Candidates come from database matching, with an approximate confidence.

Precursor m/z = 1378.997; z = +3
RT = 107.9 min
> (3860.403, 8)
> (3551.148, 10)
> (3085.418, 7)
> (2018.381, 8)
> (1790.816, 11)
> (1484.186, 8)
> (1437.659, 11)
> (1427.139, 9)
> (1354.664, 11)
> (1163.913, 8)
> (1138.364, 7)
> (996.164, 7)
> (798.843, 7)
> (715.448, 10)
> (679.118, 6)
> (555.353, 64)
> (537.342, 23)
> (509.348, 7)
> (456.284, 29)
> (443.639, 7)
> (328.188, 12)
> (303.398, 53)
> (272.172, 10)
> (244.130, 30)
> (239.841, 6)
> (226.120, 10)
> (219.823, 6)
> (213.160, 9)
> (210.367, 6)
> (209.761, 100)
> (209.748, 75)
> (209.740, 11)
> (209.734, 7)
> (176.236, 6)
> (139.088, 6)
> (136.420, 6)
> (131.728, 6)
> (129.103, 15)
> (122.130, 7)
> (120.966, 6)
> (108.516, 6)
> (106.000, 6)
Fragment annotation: 272.172 y2 +PR; 715.448 y6; 1354.664 y12; 1427.139 y25++; 1790.816 y32++; 213.160 b2 +VL; 328.188 b3 +D; 456.284 b4 +K; 555.353 b5 +V; 537.342 b5-H2O
First choice: VLDKVPSSVEDLPDWQYDGSSTYQAHGENSDTTLKPR (prob. 0.60)

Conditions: Origin (species): Drosophila melanogaster. The digestion used trypsin. Fragmentation by HCD.